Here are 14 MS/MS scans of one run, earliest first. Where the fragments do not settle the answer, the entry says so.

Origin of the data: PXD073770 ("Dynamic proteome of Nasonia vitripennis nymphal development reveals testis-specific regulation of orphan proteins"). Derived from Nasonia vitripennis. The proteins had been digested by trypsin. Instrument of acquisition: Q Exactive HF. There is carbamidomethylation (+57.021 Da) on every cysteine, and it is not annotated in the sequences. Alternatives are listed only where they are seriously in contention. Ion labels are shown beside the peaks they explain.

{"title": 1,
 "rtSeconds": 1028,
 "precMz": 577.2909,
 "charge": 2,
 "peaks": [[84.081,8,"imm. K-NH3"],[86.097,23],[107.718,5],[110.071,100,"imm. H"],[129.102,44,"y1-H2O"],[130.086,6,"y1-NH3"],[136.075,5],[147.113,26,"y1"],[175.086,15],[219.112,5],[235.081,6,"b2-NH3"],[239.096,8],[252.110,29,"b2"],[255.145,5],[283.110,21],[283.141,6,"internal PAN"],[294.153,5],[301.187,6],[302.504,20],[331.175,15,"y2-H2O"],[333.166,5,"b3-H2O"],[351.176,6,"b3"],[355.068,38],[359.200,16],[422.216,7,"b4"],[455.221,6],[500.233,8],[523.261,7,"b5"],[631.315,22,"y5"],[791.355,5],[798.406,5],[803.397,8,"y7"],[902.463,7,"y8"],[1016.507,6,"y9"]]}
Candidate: HNVATPANW[+15.9949]K (prob. 75%)

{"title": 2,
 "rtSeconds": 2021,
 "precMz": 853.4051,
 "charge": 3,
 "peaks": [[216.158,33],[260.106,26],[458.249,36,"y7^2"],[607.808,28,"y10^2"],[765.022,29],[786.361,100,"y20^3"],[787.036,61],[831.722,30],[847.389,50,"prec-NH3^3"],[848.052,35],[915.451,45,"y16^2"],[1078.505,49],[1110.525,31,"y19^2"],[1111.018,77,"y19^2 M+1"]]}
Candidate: LSHNM[+15.9949]ENATVETPSDINEEVRR selected as M+1 (prob. 60%)

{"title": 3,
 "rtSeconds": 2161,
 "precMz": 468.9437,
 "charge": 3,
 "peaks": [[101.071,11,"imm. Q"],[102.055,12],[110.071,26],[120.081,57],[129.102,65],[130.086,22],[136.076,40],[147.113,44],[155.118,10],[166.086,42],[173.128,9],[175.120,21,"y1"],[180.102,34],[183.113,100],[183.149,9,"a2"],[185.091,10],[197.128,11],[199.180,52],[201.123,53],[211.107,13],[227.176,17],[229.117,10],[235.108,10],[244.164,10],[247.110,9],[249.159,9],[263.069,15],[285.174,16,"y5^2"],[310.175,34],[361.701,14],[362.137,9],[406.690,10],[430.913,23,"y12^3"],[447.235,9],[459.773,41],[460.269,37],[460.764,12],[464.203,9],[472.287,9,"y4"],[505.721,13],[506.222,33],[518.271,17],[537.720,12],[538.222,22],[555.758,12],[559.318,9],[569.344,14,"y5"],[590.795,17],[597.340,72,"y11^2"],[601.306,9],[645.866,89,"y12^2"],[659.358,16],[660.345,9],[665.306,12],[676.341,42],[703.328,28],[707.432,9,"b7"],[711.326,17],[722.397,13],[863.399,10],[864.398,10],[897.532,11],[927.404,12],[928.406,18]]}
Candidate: IPSVRPGQPPLSR selected as M+1 (prob. 99%)
Species: Nasonia vitripennis

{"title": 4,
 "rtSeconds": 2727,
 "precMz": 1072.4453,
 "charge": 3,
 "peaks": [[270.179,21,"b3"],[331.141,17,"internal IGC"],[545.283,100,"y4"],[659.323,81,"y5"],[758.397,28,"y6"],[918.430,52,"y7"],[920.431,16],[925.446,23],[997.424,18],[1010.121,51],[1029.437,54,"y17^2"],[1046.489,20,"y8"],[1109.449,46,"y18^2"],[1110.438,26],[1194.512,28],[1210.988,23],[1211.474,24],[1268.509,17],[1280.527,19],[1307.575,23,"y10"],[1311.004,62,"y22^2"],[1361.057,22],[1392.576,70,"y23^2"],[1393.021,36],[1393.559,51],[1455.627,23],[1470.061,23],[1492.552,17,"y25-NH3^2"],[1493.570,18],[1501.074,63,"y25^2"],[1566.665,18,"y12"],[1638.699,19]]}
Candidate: VIGCYSNSDCPGEHACVNM[+15.9949]QCVNPCLR selected as M+2 (prob. 99%)
Species: Nasonia vitripennis

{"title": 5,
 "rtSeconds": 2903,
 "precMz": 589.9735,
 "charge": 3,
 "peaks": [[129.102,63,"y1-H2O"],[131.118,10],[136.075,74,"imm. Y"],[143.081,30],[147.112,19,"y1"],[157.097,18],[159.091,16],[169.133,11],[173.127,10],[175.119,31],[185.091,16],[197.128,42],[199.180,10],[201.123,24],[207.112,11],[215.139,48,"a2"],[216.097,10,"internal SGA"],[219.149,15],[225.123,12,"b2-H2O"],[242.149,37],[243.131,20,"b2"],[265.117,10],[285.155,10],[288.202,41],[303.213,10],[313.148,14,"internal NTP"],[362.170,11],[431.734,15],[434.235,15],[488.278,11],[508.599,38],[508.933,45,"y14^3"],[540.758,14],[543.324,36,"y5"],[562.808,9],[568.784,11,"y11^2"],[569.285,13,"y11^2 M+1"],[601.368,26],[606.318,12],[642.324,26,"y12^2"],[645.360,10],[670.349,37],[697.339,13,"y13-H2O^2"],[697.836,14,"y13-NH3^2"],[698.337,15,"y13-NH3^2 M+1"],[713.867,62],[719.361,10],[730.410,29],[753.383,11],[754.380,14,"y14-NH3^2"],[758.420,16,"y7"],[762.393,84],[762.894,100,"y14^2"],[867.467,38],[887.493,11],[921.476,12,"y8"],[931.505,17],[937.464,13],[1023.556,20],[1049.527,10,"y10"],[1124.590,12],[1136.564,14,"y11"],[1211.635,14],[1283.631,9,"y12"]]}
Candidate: ELLQFSGAYNTPGNKK selected as M+1 (prob. 99%)
Species: Nasonia vitripennis

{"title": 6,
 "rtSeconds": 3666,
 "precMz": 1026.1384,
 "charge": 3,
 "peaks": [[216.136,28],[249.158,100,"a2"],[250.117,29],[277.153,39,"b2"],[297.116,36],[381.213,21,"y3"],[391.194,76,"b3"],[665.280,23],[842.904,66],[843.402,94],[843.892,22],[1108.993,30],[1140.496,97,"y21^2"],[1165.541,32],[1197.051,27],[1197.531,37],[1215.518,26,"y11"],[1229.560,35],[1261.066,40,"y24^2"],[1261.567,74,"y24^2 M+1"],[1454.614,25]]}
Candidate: YLNYGAIGSVM[+15.9949]GHEITHGFDDQGSQFSK selected as M+2 (prob. 85%)

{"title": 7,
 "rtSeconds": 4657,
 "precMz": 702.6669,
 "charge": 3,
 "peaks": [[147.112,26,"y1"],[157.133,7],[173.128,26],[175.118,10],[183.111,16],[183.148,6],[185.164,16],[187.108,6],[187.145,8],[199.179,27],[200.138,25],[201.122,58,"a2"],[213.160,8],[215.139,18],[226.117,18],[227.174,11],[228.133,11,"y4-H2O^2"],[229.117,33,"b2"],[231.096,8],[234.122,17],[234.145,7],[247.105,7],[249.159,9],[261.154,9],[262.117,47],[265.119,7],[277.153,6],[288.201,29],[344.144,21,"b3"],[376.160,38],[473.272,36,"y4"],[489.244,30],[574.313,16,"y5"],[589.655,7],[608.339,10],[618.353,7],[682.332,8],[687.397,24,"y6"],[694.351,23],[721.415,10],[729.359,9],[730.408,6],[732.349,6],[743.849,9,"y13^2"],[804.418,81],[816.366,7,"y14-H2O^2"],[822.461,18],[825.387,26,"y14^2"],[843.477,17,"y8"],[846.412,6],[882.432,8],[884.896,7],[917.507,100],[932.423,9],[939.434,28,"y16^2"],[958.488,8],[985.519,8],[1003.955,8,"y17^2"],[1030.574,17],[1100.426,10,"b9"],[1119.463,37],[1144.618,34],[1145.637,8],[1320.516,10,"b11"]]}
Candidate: VEDLYEDVDYGVLTPQTK + a sodium ion in place of a proton (+21.982 Da) (site open) (prob. 90%)
Species: Nasonia vitripennis

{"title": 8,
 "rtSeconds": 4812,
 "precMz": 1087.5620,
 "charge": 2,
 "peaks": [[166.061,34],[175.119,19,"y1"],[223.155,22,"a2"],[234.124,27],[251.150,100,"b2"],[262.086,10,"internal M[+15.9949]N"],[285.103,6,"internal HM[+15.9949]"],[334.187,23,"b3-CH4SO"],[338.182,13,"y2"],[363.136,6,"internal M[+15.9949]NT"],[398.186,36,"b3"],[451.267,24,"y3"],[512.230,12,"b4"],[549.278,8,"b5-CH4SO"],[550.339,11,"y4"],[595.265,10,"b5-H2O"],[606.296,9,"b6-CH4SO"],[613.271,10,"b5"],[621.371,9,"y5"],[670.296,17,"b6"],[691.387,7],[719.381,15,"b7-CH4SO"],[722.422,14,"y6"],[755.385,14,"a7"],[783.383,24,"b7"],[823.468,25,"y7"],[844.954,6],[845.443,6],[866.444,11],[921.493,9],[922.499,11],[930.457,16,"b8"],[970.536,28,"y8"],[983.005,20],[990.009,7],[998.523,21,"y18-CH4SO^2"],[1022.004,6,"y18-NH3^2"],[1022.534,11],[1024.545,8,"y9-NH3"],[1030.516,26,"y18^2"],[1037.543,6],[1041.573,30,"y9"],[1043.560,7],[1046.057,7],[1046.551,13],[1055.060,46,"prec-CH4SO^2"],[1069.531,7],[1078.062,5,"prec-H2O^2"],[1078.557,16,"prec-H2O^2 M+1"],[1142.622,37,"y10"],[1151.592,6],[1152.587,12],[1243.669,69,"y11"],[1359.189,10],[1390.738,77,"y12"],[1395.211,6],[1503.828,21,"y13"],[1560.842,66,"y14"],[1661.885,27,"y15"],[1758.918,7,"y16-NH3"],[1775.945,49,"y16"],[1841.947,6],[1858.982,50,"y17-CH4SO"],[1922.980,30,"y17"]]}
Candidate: IHM[+15.9949]NTGLFTTAFTTAVLYR selected as M+1 (prob. 99%)
Species: Nasonia vitripennis

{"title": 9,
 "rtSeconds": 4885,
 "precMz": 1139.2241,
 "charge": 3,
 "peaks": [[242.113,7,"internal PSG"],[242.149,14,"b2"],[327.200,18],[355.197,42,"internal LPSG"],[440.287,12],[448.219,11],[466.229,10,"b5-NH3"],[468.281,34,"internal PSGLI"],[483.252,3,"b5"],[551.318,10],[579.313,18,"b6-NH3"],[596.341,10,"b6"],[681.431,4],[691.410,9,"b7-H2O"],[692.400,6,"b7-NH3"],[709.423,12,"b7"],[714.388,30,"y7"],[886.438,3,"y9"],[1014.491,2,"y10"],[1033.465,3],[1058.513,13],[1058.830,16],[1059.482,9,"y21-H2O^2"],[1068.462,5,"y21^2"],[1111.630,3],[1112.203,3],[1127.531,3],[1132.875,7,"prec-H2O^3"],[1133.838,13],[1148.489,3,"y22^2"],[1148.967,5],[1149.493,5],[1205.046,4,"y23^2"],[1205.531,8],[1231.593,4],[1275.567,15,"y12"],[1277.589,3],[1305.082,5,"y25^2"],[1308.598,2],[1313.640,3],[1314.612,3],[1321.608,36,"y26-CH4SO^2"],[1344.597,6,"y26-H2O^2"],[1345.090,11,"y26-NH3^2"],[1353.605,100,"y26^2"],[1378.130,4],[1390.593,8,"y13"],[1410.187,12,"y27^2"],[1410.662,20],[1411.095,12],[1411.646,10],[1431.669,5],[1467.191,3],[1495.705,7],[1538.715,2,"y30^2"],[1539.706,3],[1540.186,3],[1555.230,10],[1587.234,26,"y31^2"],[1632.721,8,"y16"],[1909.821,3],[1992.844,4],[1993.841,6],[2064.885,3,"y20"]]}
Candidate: QLPSGLIPSLLCAGVM[+15.9949]EGGKDTCQGDSGGPLQR selected as M+1 (prob. 99%)

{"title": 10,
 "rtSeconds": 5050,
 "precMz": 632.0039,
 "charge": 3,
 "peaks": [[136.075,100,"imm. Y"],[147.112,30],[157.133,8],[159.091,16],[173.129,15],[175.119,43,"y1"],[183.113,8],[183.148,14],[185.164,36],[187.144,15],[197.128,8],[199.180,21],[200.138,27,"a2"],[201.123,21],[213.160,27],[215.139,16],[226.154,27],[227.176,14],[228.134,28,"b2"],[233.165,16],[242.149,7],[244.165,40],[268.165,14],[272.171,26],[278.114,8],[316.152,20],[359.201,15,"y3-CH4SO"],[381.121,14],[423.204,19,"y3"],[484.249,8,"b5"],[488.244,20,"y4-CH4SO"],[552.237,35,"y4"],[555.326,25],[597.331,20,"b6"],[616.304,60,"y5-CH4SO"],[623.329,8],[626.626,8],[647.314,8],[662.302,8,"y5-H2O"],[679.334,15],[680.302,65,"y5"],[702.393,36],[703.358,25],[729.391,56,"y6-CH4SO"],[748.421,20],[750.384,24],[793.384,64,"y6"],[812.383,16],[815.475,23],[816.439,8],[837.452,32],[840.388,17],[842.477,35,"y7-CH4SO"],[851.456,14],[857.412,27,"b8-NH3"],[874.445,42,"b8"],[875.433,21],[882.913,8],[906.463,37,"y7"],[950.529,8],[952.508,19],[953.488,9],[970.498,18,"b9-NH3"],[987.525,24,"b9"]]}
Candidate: INGAQLYNILLQETM[+15.9949]R selected as M+1 (prob. 99%)
Species: Nasonia vitripennis

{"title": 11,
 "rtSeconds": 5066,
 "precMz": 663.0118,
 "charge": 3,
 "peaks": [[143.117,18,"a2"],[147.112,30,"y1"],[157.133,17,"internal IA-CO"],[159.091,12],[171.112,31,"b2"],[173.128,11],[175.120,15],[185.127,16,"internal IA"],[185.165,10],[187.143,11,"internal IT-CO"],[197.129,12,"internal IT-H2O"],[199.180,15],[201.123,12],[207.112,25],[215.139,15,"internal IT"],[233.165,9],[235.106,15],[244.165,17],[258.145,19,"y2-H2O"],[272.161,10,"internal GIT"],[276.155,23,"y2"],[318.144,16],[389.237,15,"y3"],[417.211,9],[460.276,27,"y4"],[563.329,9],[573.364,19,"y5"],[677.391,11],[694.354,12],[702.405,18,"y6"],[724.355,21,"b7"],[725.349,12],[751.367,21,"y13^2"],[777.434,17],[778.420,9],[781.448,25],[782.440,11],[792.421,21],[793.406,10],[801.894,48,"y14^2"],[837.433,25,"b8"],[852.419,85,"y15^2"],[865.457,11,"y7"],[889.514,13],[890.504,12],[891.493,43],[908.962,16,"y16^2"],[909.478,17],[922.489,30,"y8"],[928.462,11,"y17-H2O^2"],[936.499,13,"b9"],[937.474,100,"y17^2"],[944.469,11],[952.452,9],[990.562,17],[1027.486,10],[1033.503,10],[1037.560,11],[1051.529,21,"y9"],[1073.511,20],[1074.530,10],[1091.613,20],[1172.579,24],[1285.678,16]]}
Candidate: LGITTSEIVEGYEIALEK with a sodium ion in place of a proton (+21.982 Da) (unlocalised) (prob. 90%)
Species: Nasonia vitripennis

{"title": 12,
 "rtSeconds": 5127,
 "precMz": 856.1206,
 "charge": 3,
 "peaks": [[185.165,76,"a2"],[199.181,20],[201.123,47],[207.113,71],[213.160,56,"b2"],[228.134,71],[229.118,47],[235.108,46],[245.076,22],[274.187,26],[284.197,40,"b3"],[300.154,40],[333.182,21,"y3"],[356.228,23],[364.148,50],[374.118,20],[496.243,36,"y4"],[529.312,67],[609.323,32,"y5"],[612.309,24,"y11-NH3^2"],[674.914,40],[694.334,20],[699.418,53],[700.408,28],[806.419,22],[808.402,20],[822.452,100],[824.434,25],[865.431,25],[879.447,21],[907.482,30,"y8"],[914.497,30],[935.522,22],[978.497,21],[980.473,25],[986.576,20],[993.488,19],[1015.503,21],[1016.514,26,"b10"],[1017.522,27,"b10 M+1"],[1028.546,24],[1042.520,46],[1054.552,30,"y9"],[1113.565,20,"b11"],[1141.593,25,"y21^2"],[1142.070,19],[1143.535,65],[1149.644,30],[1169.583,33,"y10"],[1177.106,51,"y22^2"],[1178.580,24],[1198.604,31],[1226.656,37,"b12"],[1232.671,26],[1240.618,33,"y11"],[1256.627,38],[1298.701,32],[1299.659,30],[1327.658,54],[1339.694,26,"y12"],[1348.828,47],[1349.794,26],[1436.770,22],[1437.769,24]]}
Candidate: VIAMSSVGRDPIVADFANLLYEGK selected as M+1 (prob. 99%)
Species: Nasonia vitripennis

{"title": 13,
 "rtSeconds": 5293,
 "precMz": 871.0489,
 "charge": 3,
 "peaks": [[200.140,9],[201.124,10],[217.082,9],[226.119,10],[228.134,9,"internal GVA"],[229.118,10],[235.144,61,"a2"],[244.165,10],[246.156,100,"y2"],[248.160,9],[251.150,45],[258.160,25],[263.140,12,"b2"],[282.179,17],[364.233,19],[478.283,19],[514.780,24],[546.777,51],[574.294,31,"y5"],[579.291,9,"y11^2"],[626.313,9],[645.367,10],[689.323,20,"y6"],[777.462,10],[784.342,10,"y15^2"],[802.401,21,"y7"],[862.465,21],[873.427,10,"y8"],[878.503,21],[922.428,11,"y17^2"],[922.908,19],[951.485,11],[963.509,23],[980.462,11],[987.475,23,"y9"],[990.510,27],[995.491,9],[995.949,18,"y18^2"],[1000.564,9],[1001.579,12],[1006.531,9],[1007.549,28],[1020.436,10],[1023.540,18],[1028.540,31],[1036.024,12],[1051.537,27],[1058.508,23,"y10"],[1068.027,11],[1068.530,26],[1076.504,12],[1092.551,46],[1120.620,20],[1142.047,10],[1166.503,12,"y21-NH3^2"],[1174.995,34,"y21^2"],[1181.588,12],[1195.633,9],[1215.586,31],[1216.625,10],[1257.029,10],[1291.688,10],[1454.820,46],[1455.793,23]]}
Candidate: VYNDEFFESLDGVANALDNVDAR with a calcium ion in place of two protons (+37.947 Da) (unlocalised) (prob. 90%)
Species: Nasonia vitripennis

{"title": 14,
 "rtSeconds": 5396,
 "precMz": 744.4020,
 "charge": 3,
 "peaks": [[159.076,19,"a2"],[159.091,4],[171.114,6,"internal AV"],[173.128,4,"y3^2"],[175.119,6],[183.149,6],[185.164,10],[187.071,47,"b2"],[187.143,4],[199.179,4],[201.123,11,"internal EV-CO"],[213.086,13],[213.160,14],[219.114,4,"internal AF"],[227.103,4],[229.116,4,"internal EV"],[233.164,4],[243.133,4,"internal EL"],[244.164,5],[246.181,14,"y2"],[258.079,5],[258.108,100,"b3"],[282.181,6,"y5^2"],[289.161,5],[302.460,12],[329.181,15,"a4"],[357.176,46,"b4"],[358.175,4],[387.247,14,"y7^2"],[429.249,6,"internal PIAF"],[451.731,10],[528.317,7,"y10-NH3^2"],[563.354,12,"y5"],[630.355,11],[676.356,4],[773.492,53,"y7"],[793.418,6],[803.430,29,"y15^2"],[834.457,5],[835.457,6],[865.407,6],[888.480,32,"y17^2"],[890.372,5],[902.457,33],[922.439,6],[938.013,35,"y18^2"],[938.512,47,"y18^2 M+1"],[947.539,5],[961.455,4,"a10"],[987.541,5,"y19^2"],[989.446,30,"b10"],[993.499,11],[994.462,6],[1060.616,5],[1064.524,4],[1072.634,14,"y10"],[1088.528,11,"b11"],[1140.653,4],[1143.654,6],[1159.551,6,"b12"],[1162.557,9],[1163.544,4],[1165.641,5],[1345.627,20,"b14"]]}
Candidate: DAAVVGLPDEVAGELPIAFVVK with a sodium ion in place of a proton (+21.982 Da) (unlocalised) (prob. 90%)
Species: Nasonia vitripennis